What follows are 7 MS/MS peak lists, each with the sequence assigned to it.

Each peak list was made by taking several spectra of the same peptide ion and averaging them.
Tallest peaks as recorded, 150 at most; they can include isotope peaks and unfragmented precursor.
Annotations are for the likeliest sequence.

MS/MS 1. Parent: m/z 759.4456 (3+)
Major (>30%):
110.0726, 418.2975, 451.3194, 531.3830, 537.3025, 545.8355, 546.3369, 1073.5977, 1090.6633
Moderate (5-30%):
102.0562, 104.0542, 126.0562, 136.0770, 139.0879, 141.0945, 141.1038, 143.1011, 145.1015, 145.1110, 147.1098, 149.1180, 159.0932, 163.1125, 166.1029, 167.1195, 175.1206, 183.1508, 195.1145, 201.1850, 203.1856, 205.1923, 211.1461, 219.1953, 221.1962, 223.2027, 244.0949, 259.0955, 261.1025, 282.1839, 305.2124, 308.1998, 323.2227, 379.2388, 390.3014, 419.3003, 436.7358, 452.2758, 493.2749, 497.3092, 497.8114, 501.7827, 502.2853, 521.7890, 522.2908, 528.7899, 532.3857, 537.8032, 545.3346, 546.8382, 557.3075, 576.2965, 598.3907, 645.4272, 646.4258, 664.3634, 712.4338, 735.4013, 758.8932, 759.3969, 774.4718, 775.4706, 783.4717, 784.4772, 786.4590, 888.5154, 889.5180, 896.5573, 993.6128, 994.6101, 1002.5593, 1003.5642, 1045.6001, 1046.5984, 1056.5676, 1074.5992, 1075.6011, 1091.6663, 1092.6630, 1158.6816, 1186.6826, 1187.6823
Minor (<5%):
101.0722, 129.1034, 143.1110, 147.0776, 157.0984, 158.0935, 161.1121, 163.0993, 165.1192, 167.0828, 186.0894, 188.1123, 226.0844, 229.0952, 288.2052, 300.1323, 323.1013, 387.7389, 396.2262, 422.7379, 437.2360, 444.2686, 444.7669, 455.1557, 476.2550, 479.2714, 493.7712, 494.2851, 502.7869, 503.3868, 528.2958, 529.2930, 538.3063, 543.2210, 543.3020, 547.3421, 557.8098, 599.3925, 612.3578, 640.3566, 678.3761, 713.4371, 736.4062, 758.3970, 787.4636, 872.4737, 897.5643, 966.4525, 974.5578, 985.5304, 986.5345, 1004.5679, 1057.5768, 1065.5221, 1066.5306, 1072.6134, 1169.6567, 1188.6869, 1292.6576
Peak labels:
y1 +K(+304.21)	451.3194
y2 +F	598.3907
y3 +N	712.4338
y4 +A	783.4717
y5 +L	896.5573
y6 +P	993.6128
y6++	497.3092
y7 +P	1090.6633
y7++	545.8355
b1 +(+304.21)-L	418.2975
b2 +L	531.3830
b3 +N	645.4272
b4 +E	774.4718
b5 +N	888.5154
b6 +N	1002.5593
b7 +A	1073.5977
b8 +L	1186.6826
b6-NH3	985.5304
b7-NH3	1056.5676
b8-NH3	1169.6567
a1	390.3014
a2	503.3868
a6	974.5578
a7	1045.6001
a8	1158.6816
internal-NA-CO	158.0935
internal-PP-CO	167.1195
internal-LP-CO	183.1508
internal-NA	186.0894
internal-PP	195.1145
internal-LP	211.1461
internal-NE-H2O	226.0844
internal-NN	229.0952
internal-NE	244.0949
internal-ALP	282.1839
internal-NNA	300.1323
internal-LPP	308.1998
internal-ALPP	379.2388
internal-NALP	396.2262
internal-PPLAN	493.2749
internal-PLANF	543.3020
internal-PPLANF	640.3566
immonium E	102.0562
whole tag	305.2124
b1 isotope	419.3003
internal-PPLAN isotope	494.2851
y6++ isotope	497.8114
b2 isotope	532.3857
y7++ isotope	546.3369
y7++ 2nd isotope	546.8382
y7++ 3rd isotope	547.3421
y2 isotope	599.3925
b3 isotope	646.4258
y3 isotope	713.4371
b4 isotope	775.4706
y4 isotope	784.4772
b5 isotope	889.5180
y5 isotope	897.5643
b6-NH3 isotope	986.5345
y6 isotope	994.6101
b6 isotope	1003.5642
b6 2nd isotope	1004.5679
a7 isotope	1046.5984
b7-NH3 isotope	1057.5768
b7 isotope	1074.5992
b7 2nd isotope	1075.6011
y7 isotope	1091.6663
y7 2nd isotope	1092.6630
b8 isotope	1187.6823
b8 2nd isotope	1188.6869
Proposed sequence: (+304.21)-LLNENNALPPLANFK(+304.21)
P(correct): 99%
Other candidates: n/a

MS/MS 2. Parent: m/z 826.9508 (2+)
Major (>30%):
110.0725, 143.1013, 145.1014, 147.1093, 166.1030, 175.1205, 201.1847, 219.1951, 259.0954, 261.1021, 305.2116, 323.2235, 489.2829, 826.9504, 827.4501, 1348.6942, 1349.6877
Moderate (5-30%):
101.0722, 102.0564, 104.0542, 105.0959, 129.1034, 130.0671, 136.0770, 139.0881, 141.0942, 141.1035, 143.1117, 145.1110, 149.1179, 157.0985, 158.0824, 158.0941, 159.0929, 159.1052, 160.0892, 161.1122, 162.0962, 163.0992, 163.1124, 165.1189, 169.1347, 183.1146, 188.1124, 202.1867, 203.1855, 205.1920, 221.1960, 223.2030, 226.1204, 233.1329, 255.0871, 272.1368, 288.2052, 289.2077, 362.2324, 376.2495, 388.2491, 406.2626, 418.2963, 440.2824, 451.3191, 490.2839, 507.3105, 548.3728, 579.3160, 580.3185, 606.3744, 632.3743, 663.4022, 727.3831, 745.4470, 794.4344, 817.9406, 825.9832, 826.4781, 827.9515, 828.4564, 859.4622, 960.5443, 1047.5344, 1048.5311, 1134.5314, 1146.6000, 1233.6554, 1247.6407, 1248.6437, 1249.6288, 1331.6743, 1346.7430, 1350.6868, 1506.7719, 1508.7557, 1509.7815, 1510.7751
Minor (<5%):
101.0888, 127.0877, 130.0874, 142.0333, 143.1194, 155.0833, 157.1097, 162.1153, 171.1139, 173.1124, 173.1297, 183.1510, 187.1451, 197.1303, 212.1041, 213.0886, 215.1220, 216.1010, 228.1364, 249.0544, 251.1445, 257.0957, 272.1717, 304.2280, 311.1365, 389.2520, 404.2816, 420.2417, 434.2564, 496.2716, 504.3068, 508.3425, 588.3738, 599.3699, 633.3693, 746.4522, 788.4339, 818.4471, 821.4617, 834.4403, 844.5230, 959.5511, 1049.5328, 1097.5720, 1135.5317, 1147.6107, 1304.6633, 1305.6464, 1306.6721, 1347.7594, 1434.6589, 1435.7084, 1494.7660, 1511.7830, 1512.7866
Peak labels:
y1 +R	175.1205
y4 +SLN	489.2829
y7 +LAD	788.4339
y8 +A	859.4622
y10 +GM	1047.5344
y11 +V	1146.6000
y12 +T	1247.6407
b1 +(+304.21)-T	406.2626
b2 +T	507.3105
b3 +V	606.3744
b4 +G	663.4022
b5 +M	794.4344
y1-H2O	157.1097
y1-NH3	158.0941
y2-NH3	272.1368
b3-H2O	588.3738
b7-H2O	960.5443
b10-H2O	1233.6554
b11-H2O	1346.7430
prec-H2O++	817.9406
prec++	826.9504
immonium M	104.0542
whole tag	305.2116
y4 isotope	490.2839
prec-H2O++ isotope	818.4471
prec++ isotope	827.4501
prec++ 2nd isotope	827.9515
prec++ 3rd isotope	828.4564
y10 isotope	1048.5311
y10 2nd isotope	1049.5328
y11 isotope	1147.6107
y12 isotope	1248.6437
y12 2nd isotope	1249.6288
b11-H2O isotope	1347.7594
Proposed sequence: (+304.21)-TTVGMALADSLNR
P(correct): 99%
Other candidates: n/a

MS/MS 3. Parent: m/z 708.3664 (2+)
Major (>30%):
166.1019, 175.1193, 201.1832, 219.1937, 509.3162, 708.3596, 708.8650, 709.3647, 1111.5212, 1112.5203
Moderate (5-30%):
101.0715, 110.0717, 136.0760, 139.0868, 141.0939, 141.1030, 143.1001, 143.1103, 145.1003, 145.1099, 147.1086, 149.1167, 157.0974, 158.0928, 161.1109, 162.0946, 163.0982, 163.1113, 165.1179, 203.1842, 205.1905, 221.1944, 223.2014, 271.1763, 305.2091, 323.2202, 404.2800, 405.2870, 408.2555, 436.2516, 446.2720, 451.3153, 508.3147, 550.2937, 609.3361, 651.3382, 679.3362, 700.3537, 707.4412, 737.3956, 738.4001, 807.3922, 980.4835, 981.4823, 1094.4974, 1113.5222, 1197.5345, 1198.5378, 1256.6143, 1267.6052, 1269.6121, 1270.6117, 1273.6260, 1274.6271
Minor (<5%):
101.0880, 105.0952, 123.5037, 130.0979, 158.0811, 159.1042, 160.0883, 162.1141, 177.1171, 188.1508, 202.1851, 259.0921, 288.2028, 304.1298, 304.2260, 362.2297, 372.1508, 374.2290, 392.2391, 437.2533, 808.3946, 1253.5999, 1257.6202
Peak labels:
y1 +R	175.1193
y2 +L	288.2028
y4 +SA	446.2720
y5 +Y	609.3361
y6 +Q	737.3956
y8 +NE	980.4835
b1 +(+304.21)-M	436.2516
b2 +N	550.2937
b3 +E	679.3362
b4 +Q	807.3922
y1-NH3	158.0928
y2-NH3	271.1763
b7-NH3	1111.5212
a1	408.2555
a3	651.3382
prec++	708.3596
internal-NEQ	372.1508
immonium Q	101.0715
immonium Y	136.0760
whole tag	305.2091
b1 isotope	437.2533
prec++ isotope	708.8650
prec++ 2nd isotope	709.3647
y6 isotope	738.4001
b4 isotope	808.3946
y8 isotope	981.4823
b7-NH3 isotope	1112.5203
b7-NH3 2nd isotope	1113.5222
Proposed sequence: (+304.21)-MNEQYSALR
P(correct): 99%
Other candidates: n/a

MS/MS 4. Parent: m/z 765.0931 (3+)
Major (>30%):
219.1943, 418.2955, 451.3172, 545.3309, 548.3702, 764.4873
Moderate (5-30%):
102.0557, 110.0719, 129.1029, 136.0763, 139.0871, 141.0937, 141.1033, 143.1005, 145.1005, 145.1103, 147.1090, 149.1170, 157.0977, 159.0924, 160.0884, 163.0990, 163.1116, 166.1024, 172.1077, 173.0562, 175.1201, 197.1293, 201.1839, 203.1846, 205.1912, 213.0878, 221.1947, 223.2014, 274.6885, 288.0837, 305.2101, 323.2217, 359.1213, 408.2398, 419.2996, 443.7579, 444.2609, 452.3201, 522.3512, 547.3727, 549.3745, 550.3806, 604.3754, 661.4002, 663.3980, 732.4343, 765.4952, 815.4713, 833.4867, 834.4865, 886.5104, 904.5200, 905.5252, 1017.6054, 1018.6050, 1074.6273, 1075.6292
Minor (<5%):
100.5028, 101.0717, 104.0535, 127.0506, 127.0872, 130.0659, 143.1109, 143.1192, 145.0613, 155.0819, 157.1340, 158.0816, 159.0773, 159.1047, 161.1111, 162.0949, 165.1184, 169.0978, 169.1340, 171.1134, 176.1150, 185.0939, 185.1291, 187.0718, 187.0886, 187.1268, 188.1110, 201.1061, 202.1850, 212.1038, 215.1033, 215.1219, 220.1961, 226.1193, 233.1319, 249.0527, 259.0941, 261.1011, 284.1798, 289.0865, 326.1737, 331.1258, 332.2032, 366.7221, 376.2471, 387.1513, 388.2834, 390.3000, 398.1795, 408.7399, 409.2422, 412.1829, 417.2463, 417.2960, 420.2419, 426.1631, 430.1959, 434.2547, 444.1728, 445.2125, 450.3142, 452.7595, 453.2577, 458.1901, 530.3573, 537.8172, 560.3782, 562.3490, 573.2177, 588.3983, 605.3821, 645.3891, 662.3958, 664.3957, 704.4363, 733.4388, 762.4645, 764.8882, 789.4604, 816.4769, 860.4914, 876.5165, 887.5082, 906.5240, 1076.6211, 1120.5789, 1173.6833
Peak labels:
y1 +K(+304.21)	451.3172
y2 +P	548.3702
y2++	274.6885
y3 +D	663.3980
y3++	332.2032
y4 +V	762.4645
y8	1120.5789
b1 +(+304.21)-I	418.2955
b2 +W	604.3754
b3 +G	661.4002
b4 +A	732.4343
b5 +T	833.4867
b6 +A	904.5200
b7 +I	1017.6054
b8 +G	1074.6273
b9 +V	1173.6833
y2-H2O	530.3573
y3-H2O	645.3891
b5-H2O	815.4713
b6-H2O	886.5104
a1	390.3000
a4	704.4363
a6	876.5165
internal-GV-CO	129.1029
internal-IG-CO	143.1192
internal-N(+0.98)G-CO	145.0613
internal-GV	157.0977
internal-AI-CO	157.1340
internal-DA-CO	159.0773
internal-IG	171.1134
internal-N(+0.98)G	173.0562
internal-DP-CO	185.0939
internal-AI	185.1291
internal-DA	187.0718
internal-DP	213.0878
internal-VN(+0.98)	215.1033
internal-N(+0.98)GD	288.0837
internal-N(+0.98)GDA	359.1213
internal-VN(+0.98)GD	387.1513
immonium W	159.0924
whole tag	305.2101
internal-N(+0.98)GD isotope	289.0865
b1 isotope	419.2996
y1 isotope	452.3201
y2 isotope	549.3745
y2 2nd isotope	550.3806
b2 isotope	605.3821
b3 isotope	662.3958
y3 isotope	664.3957
b4 isotope	733.4388
b5-H2O isotope	816.4769
b5 isotope	834.4865
b6-H2O isotope	887.5082
b6 isotope	905.5252
b6 2nd isotope	906.5240
b7 isotope	1018.6050
b8 isotope	1075.6292
b8 2nd isotope	1076.6211
Proposed sequence: (+304.21)-IWGATAIGVN(+0.98)GDAVDPK(+304.21)
P(correct): 95%
Other candidates: n/a

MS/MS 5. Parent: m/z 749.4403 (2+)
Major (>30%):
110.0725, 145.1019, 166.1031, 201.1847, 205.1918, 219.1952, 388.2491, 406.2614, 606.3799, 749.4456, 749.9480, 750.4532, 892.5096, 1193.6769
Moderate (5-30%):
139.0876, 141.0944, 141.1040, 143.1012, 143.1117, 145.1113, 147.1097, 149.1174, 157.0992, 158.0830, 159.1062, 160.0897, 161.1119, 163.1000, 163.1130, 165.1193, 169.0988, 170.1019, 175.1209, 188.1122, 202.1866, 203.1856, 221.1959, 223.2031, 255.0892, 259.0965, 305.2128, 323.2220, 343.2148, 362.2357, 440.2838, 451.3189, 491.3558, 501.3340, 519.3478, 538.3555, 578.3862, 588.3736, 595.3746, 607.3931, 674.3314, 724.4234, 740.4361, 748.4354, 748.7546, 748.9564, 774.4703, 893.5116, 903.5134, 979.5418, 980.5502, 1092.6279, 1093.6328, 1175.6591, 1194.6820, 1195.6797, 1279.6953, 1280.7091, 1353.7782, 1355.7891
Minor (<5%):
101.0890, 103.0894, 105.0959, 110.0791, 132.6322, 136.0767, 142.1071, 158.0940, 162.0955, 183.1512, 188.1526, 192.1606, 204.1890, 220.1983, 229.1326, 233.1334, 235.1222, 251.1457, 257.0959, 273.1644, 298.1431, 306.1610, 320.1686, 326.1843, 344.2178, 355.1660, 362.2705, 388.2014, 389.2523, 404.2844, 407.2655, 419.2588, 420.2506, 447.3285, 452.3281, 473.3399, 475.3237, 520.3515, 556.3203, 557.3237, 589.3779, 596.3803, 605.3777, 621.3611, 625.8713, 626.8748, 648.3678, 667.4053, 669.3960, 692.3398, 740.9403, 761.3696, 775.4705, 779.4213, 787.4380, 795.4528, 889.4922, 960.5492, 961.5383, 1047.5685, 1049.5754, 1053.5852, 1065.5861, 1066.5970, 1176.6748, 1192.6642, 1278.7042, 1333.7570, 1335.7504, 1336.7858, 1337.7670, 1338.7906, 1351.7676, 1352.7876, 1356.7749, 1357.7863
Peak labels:
y1 +K(+304.21)	451.3189
y2 +S	538.3555
y3 +G	595.3746
y4 +E	724.4234
y5 +A	795.4528
y6 +P	892.5096
y7 +S	979.5418
y8 +L	1092.6279
b1 +(+304.21)-T	406.2614
b2 +L	519.3478
b3 +S	606.3799
b5 +PA	774.4703
b6 +E	903.5134
b8 +GS	1047.5685
y7-H2O	961.5383
b2-H2O	501.3340
b3-H2O	588.3736
a2	491.3558
a3	578.3862
prec-H2O++	740.4361
prec++	749.4456
internal-PAE	298.1431
internal-PAEG	355.1660
whole tag	305.2128
b1 isotope	407.2655
y1 isotope	452.3281
b2 isotope	520.3515
b3-H2O isotope	589.3779
y3 isotope	596.3803
b3 isotope	607.3931
prec-H2O++ isotope	740.9403
prec++ isotope	749.9480
prec++ 2nd isotope	750.4532
b5 isotope	775.4705
y6 isotope	893.5116
y7 isotope	980.5502
y8 isotope	1093.6328
Proposed sequence: (+304.21)-TLSPAEGSK(+304.21)
P(correct): 99%
Other candidates: n/a

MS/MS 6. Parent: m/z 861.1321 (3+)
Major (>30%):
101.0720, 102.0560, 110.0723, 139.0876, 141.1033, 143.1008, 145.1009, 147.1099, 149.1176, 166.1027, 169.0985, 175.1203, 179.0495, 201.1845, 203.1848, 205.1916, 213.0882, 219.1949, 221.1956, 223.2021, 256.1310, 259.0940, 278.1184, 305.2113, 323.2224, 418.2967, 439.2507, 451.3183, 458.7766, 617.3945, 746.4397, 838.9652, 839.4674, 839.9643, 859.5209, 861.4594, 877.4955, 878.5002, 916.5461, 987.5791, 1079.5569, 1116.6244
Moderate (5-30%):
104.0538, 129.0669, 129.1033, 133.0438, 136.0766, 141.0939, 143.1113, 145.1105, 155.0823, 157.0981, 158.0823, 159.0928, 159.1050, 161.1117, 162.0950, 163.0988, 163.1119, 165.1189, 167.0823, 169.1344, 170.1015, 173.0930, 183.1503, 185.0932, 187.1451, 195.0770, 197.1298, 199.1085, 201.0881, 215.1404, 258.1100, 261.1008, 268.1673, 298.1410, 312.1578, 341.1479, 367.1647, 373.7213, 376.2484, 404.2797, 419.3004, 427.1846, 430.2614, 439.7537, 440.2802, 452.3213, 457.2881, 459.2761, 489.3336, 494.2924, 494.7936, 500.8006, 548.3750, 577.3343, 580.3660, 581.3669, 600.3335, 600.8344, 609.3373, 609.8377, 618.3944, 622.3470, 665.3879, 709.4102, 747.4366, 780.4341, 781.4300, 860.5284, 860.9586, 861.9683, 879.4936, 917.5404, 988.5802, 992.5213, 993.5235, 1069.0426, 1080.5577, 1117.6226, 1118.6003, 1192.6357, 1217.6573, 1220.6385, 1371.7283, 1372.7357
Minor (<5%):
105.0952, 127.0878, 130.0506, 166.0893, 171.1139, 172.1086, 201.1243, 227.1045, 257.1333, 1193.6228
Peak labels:
y1 +K(+304.21)	451.3183
y2 +E	580.3660
y3 +E	709.4102
y4 +A	780.4341
y5 +P	877.4955
y5++	439.2507
y6 +D	992.5213
y7 +S	1079.5569
y8 +L	1192.6357
b1 +(+304.21)-L	418.2967
b2 +A	489.3336
b3 +Q	617.3945
b4 +E	746.4397
b5 +L	859.5209
b6 +G	916.5461
b7 +A	987.5791
b8 +E	1116.6244
b9 +T	1217.6573
b11-H2O	1371.7283
b11-NH3	1372.7357
internal-GAE	258.1100
internal-PAE	298.1410
internal-PAEE	427.1846
immonium Q	101.0720
immonium E	102.0560
whole tag	305.2113
b1 isotope	419.3004
y5++ isotope	439.7537
y1 isotope	452.3213
y2 isotope	581.3669
b3 isotope	618.3944
b4 isotope	747.4366
y4 isotope	781.4300
b5 isotope	860.5284
y5 isotope	878.5002
y5 2nd isotope	879.4936
b6 isotope	917.5404
b7 isotope	988.5802
y6 isotope	993.5235
y7 isotope	1080.5577
b8 isotope	1117.6226
y8 isotope	1193.6228
Proposed sequence: (+304.21)-LAQELGAETATLSDPAEEK(+304.21)
P(correct): 99%
Other candidates: n/a

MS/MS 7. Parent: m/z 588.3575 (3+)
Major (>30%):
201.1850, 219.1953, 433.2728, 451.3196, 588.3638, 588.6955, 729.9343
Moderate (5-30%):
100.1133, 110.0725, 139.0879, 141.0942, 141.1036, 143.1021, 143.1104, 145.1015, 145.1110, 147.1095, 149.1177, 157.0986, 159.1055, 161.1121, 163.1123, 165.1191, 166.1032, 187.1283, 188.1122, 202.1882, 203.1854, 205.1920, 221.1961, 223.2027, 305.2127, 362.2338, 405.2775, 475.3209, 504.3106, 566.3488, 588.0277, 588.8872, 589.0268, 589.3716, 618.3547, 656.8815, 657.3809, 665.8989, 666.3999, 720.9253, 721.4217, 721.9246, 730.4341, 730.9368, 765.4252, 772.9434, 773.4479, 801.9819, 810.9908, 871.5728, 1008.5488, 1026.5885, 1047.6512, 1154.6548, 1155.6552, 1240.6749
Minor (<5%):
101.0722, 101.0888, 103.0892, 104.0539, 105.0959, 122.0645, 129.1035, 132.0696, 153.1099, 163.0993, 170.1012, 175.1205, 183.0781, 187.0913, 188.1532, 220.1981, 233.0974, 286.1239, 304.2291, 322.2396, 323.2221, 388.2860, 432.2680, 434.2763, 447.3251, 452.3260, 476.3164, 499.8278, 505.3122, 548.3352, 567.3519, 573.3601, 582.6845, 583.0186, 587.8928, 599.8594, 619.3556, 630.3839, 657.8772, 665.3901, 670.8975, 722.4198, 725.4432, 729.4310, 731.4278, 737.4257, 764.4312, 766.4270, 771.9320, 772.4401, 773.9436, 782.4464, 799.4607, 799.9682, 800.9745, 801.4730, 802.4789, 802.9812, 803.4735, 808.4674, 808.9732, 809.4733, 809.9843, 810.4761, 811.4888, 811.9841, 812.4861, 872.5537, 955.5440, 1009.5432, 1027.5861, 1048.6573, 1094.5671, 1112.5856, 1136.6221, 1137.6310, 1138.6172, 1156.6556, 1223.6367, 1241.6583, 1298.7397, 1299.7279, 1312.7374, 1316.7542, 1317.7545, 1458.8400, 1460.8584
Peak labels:
y1 +K(+304.21)	451.3196
y2 +D	566.3488
y3++ +K(+304.21)	499.8278
y4++ +F	573.3601
y5++ +N	630.3839
y6++ +A	665.8989
b1 +(+304.21)-Q	433.2728
b2 +A	504.3106
b3 +N	618.3547
b4 +F	765.4252
b6 +K(+304.21)D	1312.7374
b6++	656.8815
y2-H2O	548.3352
a1	405.2775
a2	476.3164
a4	737.4257
prec-NH3+++	582.6845
prec+++	588.3638
immonium Q	101.0722
whole tag	305.2127
b1 isotope	434.2763
y1 isotope	452.3260
b2 isotope	505.3122
y2 isotope	567.3519
prec-NH3+++ isotope	583.0186
prec+++ isotope	588.6955
prec+++ 2nd isotope	589.0268
prec+++ 3rd isotope	589.3716
b3 isotope	619.3556
b6++ isotope	657.3809
b6++ 2nd isotope	657.8772
y6++ isotope	666.3999
b4 isotope	766.4270
Proposed sequence: (+304.21)-QANFK(+304.21)DK(+304.21)
P(correct): 99%
Other candidates: n/a

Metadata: Taxon: Escherichia coli. MS2 fragmentation method: HCD.